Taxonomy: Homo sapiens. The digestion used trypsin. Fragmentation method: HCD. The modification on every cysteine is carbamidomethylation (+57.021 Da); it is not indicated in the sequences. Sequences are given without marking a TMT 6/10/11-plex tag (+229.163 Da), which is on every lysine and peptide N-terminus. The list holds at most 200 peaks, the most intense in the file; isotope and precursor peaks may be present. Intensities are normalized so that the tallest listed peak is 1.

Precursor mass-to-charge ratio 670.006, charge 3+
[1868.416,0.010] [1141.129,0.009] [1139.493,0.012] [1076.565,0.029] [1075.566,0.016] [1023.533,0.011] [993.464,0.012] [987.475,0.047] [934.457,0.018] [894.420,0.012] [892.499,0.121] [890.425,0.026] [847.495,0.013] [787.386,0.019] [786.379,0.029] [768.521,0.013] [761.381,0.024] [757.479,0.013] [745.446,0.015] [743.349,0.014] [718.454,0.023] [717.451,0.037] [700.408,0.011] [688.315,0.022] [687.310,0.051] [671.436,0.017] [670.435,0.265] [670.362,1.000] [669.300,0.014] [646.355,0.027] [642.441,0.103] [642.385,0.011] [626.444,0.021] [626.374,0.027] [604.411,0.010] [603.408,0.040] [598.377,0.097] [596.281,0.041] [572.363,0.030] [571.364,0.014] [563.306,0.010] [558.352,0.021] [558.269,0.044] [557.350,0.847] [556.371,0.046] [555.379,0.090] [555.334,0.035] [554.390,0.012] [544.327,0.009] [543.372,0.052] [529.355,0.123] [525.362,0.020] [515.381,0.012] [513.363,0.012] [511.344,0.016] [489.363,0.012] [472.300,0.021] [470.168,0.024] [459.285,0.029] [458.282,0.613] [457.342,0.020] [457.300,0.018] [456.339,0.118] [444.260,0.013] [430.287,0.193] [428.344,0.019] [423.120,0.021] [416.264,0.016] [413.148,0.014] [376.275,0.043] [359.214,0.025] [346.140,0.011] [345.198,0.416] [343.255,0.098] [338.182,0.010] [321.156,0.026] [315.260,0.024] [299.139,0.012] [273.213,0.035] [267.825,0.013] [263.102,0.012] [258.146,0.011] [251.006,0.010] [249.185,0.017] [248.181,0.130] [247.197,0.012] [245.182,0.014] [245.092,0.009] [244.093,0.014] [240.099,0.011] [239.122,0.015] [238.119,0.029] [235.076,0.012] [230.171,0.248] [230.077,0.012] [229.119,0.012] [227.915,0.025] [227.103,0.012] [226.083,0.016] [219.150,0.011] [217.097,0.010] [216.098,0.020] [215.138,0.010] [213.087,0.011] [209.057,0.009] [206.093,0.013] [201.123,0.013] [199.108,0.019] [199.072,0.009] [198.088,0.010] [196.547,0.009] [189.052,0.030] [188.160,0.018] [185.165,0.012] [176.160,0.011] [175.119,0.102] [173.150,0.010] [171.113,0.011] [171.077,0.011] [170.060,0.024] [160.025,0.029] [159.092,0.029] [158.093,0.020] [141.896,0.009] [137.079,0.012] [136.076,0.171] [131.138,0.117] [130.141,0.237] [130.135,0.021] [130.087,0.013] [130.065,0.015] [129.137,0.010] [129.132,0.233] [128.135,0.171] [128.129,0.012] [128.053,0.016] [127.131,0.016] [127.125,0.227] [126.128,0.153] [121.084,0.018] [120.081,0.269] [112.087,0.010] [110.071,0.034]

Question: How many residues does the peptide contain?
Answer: Residues: 14.

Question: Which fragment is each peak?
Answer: immonium R-NH3 112.087, immonium F 120.081, immonium F 13C 121.084, tag reporter 126.128, tag reporter 127.125, tag reporter 127.131, tag reporter 128.129, tag reporter 128.135, tag reporter 129.132, tag reporter 129.137, tag reporter 130.135, tag reporter 130.141, tag reporter 131.138, immonium Y 136.076, immonium Y 13C 137.079, y1-NH3 158.093, y1 175.119, intact tag 230.171, a1 315.260, y2-NH3 321.156, y2 338.182, b1 343.255, a2 428.344, b2 456.339, b2 13C 457.342, y4 558.269, b3 603.408, b3 13C 604.411, y5 687.310, y5 13C 688.315, b4 717.451, b4 13C 718.454, y6 786.379, y6 13C 787.386, b7 1075.566

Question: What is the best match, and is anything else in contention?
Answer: LIFNENDFVEGYYR, 99%

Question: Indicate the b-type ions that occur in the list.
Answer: b1, b2, b3, b4 and b7.

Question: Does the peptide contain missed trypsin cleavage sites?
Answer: Zero missed sites.